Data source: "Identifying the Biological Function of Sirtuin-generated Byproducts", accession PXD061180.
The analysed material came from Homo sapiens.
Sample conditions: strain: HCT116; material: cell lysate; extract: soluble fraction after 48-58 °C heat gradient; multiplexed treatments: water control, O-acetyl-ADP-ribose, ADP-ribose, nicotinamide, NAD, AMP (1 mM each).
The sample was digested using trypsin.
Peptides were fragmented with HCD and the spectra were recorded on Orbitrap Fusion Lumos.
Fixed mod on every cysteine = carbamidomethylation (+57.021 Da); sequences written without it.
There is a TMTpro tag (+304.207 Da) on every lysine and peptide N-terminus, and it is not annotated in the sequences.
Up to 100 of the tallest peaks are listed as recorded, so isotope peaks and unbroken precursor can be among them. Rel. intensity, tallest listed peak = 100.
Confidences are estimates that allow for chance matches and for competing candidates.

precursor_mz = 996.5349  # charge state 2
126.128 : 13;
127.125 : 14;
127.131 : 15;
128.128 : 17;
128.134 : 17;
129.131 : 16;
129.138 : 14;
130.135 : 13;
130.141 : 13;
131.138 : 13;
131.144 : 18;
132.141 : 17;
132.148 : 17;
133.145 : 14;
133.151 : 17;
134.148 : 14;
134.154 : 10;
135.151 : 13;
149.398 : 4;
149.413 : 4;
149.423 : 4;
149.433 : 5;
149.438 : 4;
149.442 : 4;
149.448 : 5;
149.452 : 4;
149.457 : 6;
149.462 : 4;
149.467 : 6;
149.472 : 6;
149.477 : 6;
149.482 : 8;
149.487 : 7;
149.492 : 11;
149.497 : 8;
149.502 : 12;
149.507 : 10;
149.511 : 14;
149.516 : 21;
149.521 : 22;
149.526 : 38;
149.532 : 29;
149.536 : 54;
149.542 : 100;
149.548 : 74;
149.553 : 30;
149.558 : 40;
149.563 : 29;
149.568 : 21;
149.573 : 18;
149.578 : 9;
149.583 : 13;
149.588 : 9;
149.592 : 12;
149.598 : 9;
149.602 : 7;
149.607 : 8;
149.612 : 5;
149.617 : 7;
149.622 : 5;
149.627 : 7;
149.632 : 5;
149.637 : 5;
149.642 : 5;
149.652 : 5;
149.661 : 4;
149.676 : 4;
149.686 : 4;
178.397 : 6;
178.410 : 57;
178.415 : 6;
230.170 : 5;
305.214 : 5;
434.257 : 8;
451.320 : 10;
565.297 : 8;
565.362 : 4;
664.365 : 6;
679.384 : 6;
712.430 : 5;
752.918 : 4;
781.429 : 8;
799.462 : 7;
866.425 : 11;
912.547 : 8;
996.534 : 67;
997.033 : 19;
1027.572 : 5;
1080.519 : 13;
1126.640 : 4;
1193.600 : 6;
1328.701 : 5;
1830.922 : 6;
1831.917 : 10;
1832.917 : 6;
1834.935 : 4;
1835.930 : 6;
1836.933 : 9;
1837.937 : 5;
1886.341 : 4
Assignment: EMVSDVDLSFNK
Chance of being right: 90%
Monoisotopic mass: 1991.0531 Da
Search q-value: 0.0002
Source protein: Leucine-rich repeat-containing protein 40 (LRRC40, Q9H9A6)
Location: 449-460
Taxon: Homo sapiens
Measured neutral mass: 1991.055 Da
Order taken from the database: S4-D5
Ions assigned: y1 +K = 451.320 | y2 +N = 565.362 | y3 +F = 712.430 | y4 +S = 799.462 | y5 +L = 912.547 | y6 +D = 1027.572 | y7 +V = 1126.640 | y9 +SD = 1328.701 | b1 +E = 434.257 | b2 +M = 565.297 | b3 +V = 664.365 | b5 +SD = 866.425 | b7 +VD = 1080.519 | b8 +L = 1193.600 | p^2 = 996.534 | intact tag = 305.214 | reporter ion = 126.128 | reporter ion = 127.125 | reporter ion = 127.131 | reporter ion = 128.128 | reporter ion = 128.134 | reporter ion = 129.131 | reporter ion = 129.138 | reporter ion = 130.135 | reporter ion = 130.141 | reporter ion = 131.138 | reporter ion = 131.144 | reporter ion = 132.141 | reporter ion = 132.148 | reporter ion = 133.145 | reporter ion = 133.151 | reporter ion = 134.148 | reporter ion = 134.154 | reporter ion = 135.151 | p^2 M+1 = 997.033